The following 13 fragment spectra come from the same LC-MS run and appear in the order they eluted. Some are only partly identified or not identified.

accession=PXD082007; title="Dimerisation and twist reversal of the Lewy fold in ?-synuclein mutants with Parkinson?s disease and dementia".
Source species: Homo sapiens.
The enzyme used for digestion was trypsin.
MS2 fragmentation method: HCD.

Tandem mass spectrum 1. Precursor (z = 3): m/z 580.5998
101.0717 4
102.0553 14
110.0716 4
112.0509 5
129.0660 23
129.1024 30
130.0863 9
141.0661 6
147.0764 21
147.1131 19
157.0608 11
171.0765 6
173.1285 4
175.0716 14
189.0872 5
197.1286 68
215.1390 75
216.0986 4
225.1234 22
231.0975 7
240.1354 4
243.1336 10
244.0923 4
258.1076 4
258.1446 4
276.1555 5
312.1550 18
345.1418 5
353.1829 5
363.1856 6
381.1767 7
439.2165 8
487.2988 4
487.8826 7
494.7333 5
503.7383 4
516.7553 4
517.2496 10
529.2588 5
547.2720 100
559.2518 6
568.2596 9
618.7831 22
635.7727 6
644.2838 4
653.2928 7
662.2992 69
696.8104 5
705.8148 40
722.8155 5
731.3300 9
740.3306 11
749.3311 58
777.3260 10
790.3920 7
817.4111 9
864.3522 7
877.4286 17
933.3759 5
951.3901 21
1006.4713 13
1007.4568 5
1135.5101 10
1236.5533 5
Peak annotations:
y1 +K: 147.1131
y2 +E: 276.1555
y3 +S: 363.1856
y5 +PS: 547.2720
y6 +D: 662.2992
y7 +K: 790.3920
y8 +S: 877.4286
y8 2+: 439.2165
y9 +E: 1006.4713
y9 2+: 503.7383
y10 +E: 1135.5101
y10 2+: 568.2596
y11 +T: 1236.5533
y11 2+: 618.7831
y13 2+ +SS: 705.8148
y14 2+ +S: 749.3311
b2 +EL: 243.1336
y1-H2O: 129.1024
y1-NH3: 130.0863
y2-H2O: 258.1446
y5-H2O: 529.2588
y6-H2O: 644.2838
y9-H2O 2+: 494.7333
y10-H2O 2+: 559.2518
y12-H2O 2+: 653.2928
y13-H2O 2+: 696.8104
y14-H2O 2+: 740.3306
b2-H2O: 225.1234
b3-H2O: 312.1550
a1: 102.0553
a2: 215.1390
int(SS-CO): 147.0764
int(SS-H2O): 157.0608
int(ST-H2O): 171.0765
int(SS): 175.0716
int(ST): 189.0872
int(TE): 231.0975
Matches:
1. ELSSSTEESKDPSSEK, probability 0.99
Theoretical neutral mass: 1738.7745 Da; Error: +1.8 ppm; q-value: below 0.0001; Protein's organism: Homo sapiens

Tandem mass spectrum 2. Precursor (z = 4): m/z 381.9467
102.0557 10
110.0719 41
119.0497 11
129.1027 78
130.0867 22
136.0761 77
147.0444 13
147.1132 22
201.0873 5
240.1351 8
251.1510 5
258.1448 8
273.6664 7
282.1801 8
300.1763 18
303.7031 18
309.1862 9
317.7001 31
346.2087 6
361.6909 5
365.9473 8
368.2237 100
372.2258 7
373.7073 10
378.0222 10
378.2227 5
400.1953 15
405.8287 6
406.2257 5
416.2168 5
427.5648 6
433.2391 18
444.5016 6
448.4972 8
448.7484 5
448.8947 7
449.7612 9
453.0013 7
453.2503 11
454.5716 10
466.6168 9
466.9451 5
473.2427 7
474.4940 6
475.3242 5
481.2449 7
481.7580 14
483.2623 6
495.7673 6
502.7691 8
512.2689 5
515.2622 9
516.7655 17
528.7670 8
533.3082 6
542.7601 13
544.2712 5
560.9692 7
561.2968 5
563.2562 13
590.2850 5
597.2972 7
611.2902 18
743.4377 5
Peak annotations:
y1 +K: 147.1132
y3 +AQ: 346.2087
y8 2+: 481.7580
y11 3+ +QRD: 454.5716
b4: 563.2562
b7 2+ +IRE: 481.2449
b8 2+ +A: 516.7655
b9 2+ +M(+15.99): 590.2850
y1-H2O: 129.1027
y1-NH3: 130.0867
y2-NH3: 258.1448
y7-H2O 2+: 416.2168
y8-CH4SO 2+: 449.7612
y8-NH3 2+: 473.2427
prec-CH4SO 4+: 365.9473
int(QRD): 400.1953
imm. E: 102.0557
imm. Y: 136.0761
Matches:
1. YQRDIREAM(+15.99)AQK, probability 0.98
Theoretical neutral mass: 1523.7515 Da; Error: +4.1 ppm; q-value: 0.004; Protein's organism: Homo sapiens

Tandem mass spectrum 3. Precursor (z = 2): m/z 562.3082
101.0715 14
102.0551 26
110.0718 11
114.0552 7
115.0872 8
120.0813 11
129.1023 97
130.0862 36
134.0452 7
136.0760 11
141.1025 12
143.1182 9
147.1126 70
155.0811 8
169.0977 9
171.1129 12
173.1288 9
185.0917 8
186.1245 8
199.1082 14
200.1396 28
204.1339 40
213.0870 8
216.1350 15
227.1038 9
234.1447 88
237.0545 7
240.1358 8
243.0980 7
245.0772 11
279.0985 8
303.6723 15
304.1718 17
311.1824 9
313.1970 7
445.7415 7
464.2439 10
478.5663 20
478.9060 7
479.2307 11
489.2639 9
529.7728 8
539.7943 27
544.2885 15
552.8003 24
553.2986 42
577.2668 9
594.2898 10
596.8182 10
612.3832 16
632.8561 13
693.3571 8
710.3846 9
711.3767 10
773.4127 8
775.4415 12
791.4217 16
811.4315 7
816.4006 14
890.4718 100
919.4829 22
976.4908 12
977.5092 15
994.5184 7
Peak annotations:
y1 +K: 147.1126
y2 +S: 234.1447
y7: 811.4315
b3 +VGR: 313.1970
b6 +VSI: 612.3832
b7 +Y: 775.4415
b8 +D: 890.4718
b8 2+: 445.7415
b9 +S: 977.5092
b9 2+: 489.2639
y1-NH3: 130.0862
y2-H2O: 216.1350
a2: 129.1023
prec-H2O 2+: 553.2986
int(YD): 279.0985
imm. Y: 136.0760
Matches:
1. VGRVSIYDSK, probability 0.99
Theoretical neutral mass: 1122.6033 Da; Error: -1.3 ppm; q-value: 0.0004; Protein's organism: Homo sapiens

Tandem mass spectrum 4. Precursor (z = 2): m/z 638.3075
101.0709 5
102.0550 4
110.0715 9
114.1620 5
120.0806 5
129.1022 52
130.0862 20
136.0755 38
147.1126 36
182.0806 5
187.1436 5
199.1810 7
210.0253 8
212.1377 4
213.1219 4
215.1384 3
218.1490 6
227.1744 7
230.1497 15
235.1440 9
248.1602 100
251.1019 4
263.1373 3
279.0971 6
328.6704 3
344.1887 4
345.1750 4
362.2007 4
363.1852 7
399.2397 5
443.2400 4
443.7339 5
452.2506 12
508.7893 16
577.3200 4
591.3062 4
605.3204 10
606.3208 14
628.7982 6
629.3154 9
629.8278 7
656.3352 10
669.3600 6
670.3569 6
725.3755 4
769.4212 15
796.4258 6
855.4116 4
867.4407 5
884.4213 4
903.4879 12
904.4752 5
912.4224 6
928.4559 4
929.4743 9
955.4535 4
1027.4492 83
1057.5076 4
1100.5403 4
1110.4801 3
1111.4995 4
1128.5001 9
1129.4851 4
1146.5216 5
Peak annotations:
y1 +K: 147.1126
y2 +T: 248.1602
b10: 1129.4851
y1-H2O: 129.1022
y1-NH3: 130.0862
y2-H2O: 230.1497
b10-H2O: 1111.4995
imm. Q: 101.0709
imm. E: 102.0550
Matches:
1. KAEPQESEETK, probability 0.50
2. something unlisted, probability 0.50

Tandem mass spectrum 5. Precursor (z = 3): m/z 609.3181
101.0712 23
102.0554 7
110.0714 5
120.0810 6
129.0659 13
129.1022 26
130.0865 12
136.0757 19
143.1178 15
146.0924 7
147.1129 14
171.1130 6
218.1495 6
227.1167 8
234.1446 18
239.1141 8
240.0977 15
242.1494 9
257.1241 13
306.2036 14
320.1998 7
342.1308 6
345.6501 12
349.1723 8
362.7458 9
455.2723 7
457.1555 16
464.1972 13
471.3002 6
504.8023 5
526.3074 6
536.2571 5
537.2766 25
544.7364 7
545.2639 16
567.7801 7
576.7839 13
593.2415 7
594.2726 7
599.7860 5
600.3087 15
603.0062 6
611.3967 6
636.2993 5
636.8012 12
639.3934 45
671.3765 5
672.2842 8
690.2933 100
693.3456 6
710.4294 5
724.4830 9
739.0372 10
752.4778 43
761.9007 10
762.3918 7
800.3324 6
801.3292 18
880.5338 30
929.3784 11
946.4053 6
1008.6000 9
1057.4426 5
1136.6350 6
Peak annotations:
y1 +K: 147.1129
y2 +S: 234.1446
y3 +D: 349.1723
y4 +D: 464.1972
y5 +E: 593.2415
y6 +P: 690.2933
y6 2+: 345.6501
y8 +QQ: 946.4053
y10 2+ +LQ: 594.2726
b2 +GL: 171.1130
b4 +QR: 455.2723
b5 +A: 526.3074
b6 +L: 639.3934
b6 2+: 320.1998
b7 +L: 752.4778
b8 +Q: 880.5338
b9 +Q: 1008.6000
b9 2+: 504.8023
y1-H2O: 129.1022
y1-NH3: 130.0865
y6-H2O: 672.2842
y7-H2O: 800.3324
y7-NH3: 801.3292
y8-NH3: 929.3784
y9-NH3: 1057.4426
a2: 143.1178
a6: 611.3967
a7: 724.4830
int(LQ): 242.1494
int(QQ): 257.1241
int(PED): 342.1308
int(PEDD): 457.1555
imm. Q: 101.0712
imm. E: 102.0554
Matches:
1. GLQRALLQQQPEDDSK, probability 0.99
Theoretical neutral mass: 1824.9330 Da; Error: -0.3 ppm; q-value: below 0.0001; Protein's organism: Homo sapiens

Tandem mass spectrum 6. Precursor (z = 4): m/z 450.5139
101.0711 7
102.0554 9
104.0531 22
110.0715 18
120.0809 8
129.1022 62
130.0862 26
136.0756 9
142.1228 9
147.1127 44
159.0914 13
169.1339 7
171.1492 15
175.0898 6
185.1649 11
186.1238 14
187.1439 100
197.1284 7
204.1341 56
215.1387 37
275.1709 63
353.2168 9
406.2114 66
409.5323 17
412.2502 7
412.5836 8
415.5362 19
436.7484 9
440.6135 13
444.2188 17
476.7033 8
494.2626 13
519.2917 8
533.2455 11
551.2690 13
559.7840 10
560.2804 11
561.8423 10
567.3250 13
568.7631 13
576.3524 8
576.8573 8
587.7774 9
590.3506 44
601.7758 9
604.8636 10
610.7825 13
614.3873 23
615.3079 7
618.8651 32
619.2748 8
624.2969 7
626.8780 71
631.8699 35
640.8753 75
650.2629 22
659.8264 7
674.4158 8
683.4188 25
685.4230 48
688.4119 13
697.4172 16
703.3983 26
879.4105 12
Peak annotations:
y1 +K: 147.1127
y2 +G: 204.1341
y3 +A: 275.1709
y4 +M: 406.2114
y5 +I: 519.2917
y16 3+: 567.3250
b10 2+: 561.8423
b11 2+ +G: 590.3506
b12 2+ +T: 640.8753
b13 2+ +I: 697.4172
y1-H2O: 129.1022
y1-NH3: 130.0862
y2-H2O: 186.1238
b12-H2O 2+: 631.8699
b13-H2O 2+: 688.4119
a2: 185.1649
imm. Q: 101.0711
imm. M: 104.0531
Matches:
1. VLRPLRTQTGGTIMAGK, probability 0.99
Theoretical neutral mass: 1798.0247 Da; Error: +1.0 ppm; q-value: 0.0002; Protein's organism: Homo sapiens

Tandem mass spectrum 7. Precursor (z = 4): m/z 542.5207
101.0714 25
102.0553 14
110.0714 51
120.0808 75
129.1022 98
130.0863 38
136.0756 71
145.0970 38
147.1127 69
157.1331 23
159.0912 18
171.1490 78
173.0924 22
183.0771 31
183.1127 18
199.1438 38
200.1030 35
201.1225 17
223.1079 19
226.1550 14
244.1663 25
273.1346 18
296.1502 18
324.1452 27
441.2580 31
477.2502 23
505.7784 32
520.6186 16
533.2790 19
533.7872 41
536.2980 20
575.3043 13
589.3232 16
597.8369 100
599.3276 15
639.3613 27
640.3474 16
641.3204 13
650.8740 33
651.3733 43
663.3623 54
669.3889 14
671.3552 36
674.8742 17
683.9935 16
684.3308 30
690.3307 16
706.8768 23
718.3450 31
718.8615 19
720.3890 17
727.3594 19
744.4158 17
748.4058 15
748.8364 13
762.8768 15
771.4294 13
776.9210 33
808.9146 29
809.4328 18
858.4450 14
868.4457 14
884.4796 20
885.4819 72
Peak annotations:
y1 +K: 147.1127
y7 2+: 441.2580
y8 2+ +E: 505.7784
y10 2+ +LA: 597.8369
y11 2+ +M(+15.99): 671.3552
y12 2+ +A: 706.8768
y14 2+ +GF: 808.9146
b2 +AQ: 200.1030
y1-H2O: 129.1022
y1-NH3: 130.0863
y10-NH3 2+: 589.3232
y11-CH4SO 2+: 639.3613
y12-CH4SO 2+: 674.8742
y14-CH4SO 2+: 776.9210
b2-NH3: 183.0771
imm. Q: 101.0714
imm. E: 102.0553
imm. H: 110.0714
imm. F: 120.0808
imm. Y: 136.0756
Matches:
1. AQTSYGFAM(+15.99)LAESPHTRRK, probability 0.99
Theoretical neutral mass: 2166.0640 Da; Error: -4.8 ppm; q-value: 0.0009; Protein's organism: Homo sapiens

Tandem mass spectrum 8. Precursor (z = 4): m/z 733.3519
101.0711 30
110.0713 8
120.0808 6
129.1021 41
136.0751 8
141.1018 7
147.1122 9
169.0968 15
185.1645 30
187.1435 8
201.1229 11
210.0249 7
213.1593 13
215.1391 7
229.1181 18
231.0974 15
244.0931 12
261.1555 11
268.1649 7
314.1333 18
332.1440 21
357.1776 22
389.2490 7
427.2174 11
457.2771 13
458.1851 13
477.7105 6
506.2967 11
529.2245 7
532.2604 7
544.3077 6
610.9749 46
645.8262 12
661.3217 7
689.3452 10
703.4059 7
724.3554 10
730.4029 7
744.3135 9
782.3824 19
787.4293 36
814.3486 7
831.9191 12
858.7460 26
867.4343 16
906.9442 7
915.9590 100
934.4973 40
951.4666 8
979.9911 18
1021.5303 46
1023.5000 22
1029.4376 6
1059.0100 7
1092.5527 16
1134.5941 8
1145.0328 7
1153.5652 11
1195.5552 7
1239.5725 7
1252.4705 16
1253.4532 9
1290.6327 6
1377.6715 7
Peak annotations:
y1 +K: 147.1122
y2 +N: 261.1555
y3 +K: 389.2490
y7: 703.4059
y11: 1153.5652
y12 +H: 1290.6327
y12 2+: 645.8262
y13 +S: 1377.6715
y13 2+: 689.3452
y14 2+ +W: 782.3824
y15 2+ +V: 831.9191
y16 2+ +A: 867.4343
y17 2+ +P: 915.9590
y17 3+: 610.9749
y18 2+ +A: 951.4666
y19 2+ +G: 979.9911
y20 2+ +S: 1023.5000
y21 2+ +A: 1059.0100
y23 2+ +GD: 1145.0328
y24 2+ +T: 1195.5552
y26 3+ +PS: 858.7460
b2 +ID: 229.1181
b3 +Q: 357.1776
b8: 814.3486
b11 +ASG: 1029.4376
y1-H2O: 129.1021
y17-H2O 2+: 906.9442
a2: 201.1229
int(AP-CO): 141.1018
int(AP): 169.0968
int(TE): 231.0974
int(DQ): 244.0931
int(PAV): 268.1649
int(PSTGD): 458.1851
int(PSTGDA): 529.2245
imm. Q: 101.0711
imm. H: 110.0713
imm. Y: 136.0751
Matches:
1. IDQPSTGDASGAPAVWSHGYTEASGVKNK, probability 0.99
Theoretical neutral mass: 2929.3842 Da; Error: -2.0 ppm; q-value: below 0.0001; Protein's organism: Homo sapiens

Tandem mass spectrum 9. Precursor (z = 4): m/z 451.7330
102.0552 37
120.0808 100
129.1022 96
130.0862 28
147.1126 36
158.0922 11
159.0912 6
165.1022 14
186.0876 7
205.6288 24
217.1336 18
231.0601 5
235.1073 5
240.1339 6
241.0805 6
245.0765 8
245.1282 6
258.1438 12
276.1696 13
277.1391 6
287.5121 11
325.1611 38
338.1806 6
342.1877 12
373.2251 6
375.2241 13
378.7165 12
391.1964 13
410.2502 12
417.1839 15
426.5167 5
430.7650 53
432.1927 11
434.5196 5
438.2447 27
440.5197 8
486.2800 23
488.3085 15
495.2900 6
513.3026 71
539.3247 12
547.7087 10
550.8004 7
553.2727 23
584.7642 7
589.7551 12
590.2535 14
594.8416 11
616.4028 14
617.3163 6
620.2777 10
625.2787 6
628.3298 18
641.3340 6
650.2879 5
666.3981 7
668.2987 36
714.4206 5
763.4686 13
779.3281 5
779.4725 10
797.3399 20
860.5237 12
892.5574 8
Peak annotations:
y1 +K: 147.1126
y3 +VE: 375.2241
y4 +I: 488.3085
y5 +K: 616.4028
y6 +F: 763.4686
y7 +P: 860.5237
y7 2+: 430.7650
y7 3+: 287.5121
y8 2+ +E: 495.2900
y10 2+ +DE: 617.3163
b14 3+: 553.2727
y1-H2O: 129.1022
y1-NH3: 130.0862
y2-H2O: 258.1438
y8-H2O 2+: 486.2800
y9-H2O 2+: 550.8004
b3-H2O: 325.1611
b4-H2O: 438.2447
b5-H2O 2+: 277.1391
b6-H2O: 668.2987
b7-H2O: 797.3399
a1: 102.0552
int(PF-CO): 217.1336
int(DD): 231.0601
int(DE): 245.0765
int(PF): 245.1282
int(FK): 276.1696
int(PFK): 373.2251
int(PFKIVE): 714.4206
imm. F: 120.0808
Matches:
1. EGRIDDEEPFKIVEK, probability 0.99
Theoretical neutral mass: 1802.9050 Da; Error: -1.2 ppm; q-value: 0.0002; Protein's organism: Homo sapiens

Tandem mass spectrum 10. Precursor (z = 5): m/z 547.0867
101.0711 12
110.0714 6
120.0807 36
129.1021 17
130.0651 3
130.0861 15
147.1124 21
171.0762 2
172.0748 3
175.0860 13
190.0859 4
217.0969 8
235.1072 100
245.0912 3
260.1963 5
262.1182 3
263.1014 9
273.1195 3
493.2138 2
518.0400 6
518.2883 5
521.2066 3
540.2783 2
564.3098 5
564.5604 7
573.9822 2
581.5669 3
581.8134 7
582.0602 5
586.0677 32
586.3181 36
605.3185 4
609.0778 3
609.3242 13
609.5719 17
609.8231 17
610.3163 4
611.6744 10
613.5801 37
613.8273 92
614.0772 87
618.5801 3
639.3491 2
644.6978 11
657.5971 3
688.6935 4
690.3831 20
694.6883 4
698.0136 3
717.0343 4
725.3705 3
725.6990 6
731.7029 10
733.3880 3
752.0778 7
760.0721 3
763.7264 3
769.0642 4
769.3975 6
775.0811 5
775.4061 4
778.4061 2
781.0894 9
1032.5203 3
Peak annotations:
y1 +K: 147.1124
y2 +L: 260.1963
y14 3+: 573.9822
y15 3+ +I: 611.6744
y16 3+ +V: 644.6978
y17 3+ +H: 690.3831
y19 3+ +GQ: 752.0778
y20 3+ +S: 781.0894
b2 +DF: 263.1014
y1-H2O: 129.1021
y1-NH3: 130.0861
b2-H2O: 245.0912
a2: 235.1072
int(QSG): 273.1195
imm. Q: 101.0711
imm. H: 110.0714
imm. F: 120.0807
Matches:
1. DFQSGQHVIVRTSPNHRYTFTLK, probability 0.90
Theoretical neutral mass: 2730.3990 Da; Error: -0.7 ppm; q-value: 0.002; Protein's organism: Homo sapiens

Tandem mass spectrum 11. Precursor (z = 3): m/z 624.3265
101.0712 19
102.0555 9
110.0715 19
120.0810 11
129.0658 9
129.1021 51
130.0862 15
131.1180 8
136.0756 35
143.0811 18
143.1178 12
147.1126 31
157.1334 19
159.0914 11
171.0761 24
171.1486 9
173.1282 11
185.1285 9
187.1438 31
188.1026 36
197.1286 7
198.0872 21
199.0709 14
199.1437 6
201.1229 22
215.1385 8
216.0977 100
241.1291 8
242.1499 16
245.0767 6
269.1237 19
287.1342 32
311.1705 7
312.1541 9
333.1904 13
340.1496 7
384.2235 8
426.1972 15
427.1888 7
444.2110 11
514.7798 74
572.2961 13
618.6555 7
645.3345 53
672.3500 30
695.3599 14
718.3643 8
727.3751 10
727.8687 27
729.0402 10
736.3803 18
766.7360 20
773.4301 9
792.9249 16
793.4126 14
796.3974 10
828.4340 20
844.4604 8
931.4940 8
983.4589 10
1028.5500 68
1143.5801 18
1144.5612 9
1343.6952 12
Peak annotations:
y1 +K: 147.1126
y2 +W: 333.1904
y5 +PSQ: 645.3345
y6 +K: 773.4301
y7 +A: 844.4604
y8 +S: 931.4940
y9 +P: 1028.5500
y9 2+: 514.7798
y10 +D: 1143.5801
y10 2+: 572.2961
y12 +SL: 1343.6952
y12 2+: 672.3500
y13 2+ +Q: 736.3803
y14 2+ +L: 792.9249
y15 2+ +A: 828.4340
b2 +NT: 216.0977
b3 +A: 287.1342
y1-H2O: 129.1021
y1-NH3: 130.0862
y13-H2O 2+: 727.3751
y13-NH3 2+: 727.8687
b2-H2O: 198.0872
b2-NH3: 199.0709
b3-H2O: 269.1237
a2: 188.1026
prec-NH3 3+: 618.6555
int(AL-CO): 157.1334
int(SL-CO): 173.1282
int(AL): 185.1285
int(SL): 201.1229
int(LQ): 242.1499
int(PSAK): 384.2235
int(QSLD): 444.2110
imm. Q: 101.0712
imm. W: 159.0914
Matches:
1. NTALQSLDPSAKPSQWK, probability 0.99
Theoretical neutral mass: 1869.9585 Da; Error: -0.4 ppm; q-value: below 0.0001; Protein's organism: Homo sapiens

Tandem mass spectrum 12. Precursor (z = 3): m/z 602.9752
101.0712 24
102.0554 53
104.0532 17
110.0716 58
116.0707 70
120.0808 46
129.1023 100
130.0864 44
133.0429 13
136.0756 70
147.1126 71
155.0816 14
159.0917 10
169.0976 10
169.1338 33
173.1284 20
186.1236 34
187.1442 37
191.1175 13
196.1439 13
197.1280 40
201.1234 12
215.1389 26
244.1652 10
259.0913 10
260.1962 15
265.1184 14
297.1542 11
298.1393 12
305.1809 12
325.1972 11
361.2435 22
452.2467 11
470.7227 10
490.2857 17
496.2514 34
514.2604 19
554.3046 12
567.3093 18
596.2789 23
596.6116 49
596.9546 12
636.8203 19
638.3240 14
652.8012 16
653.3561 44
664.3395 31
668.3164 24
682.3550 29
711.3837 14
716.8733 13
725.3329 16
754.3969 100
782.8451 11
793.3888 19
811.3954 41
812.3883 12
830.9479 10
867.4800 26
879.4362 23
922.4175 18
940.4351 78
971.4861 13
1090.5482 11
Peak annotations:
y1 +K: 147.1126
y2 +L: 260.1962
y3 +T: 361.2435
y4 +E: 490.2857
y6 +TY: 754.3969
y7 +I: 867.4800
b2 +EE: 259.0913
b4 +RV: 514.2604
b6 +PA: 682.3550
b7 +E: 811.3954
b8 +E: 940.4351
b8 2+: 470.7227
y1-H2O: 129.1023
y1-NH3: 130.0864
y11-H2O 2+: 638.3240
b4-H2O: 496.2514
b5-H2O 2+: 297.1542
b6-H2O: 664.3395
b7-H2O: 793.3888
b8-H2O: 922.4175
a1: 102.0554
int(PA): 169.0976
int(VP-CO): 169.1338
int(IT-CO): 187.1442
int(VP): 197.1280
int(IT): 215.1389
int(TY): 265.1184
int(PAE): 298.1393
imm. Y: 136.0756
Matches:
1. EERVPAEEITYETLK, probability 0.99
Theoretical neutral mass: 1805.9047 Da; Error: -0.5 ppm; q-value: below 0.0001; Protein's organism: Homo sapiens

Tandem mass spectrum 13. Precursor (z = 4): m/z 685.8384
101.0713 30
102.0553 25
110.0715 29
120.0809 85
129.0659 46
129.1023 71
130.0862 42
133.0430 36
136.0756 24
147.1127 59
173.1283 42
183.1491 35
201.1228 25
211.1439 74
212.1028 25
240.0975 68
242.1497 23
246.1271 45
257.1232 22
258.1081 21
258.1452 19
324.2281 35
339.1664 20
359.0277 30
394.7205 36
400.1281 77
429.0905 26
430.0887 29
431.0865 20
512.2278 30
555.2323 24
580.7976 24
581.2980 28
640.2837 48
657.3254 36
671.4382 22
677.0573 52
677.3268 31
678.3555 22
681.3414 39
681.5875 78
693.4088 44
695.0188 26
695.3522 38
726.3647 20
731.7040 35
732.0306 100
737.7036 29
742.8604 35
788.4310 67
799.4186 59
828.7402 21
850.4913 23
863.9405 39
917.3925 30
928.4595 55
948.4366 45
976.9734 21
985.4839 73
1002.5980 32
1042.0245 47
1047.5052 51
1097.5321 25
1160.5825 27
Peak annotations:
y1 +K: 147.1127
y5: 581.2980
y11 2+: 678.3555
y13 2+ +IE: 799.4186
y14 2+ +E: 863.9405
y15 2+ +E: 928.4595
y16 2+ +N: 985.4839
y16 3+: 657.3254
y17 2+ +L: 1042.0245
y17 3+: 695.0188
y18 3+ +Q: 737.7036
y20 3+ +C(+57.02)I: 828.7402
b2 +QQ: 257.1232
y1-H2O: 129.1023
y1-NH3: 130.0862
y2-H2O: 258.1452
y16-NH3 2+: 976.9734
y18-NH3 2+: 1097.5321
b2-NH3: 240.0975
b3-NH3: 400.1281
b4-H2O: 512.2278
b5-H2O: 640.2837
a1: 101.0713
prec-H2O 4+: 681.3414
prec-NH3 4+: 681.5875
int(IQ): 242.1497
imm. E: 102.0553
imm. F: 120.0809
imm. C(cam): 133.0430
y17 3+ isotope: 695.3522
Matches:
1. QQC(+57.02)IQLNEEIEKQRNTFSFAEK, probability 0.90
Theoretical neutral mass: 2739.3286 Da; Error: -1.5 ppm; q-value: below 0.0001; Protein's organism: Homo sapiens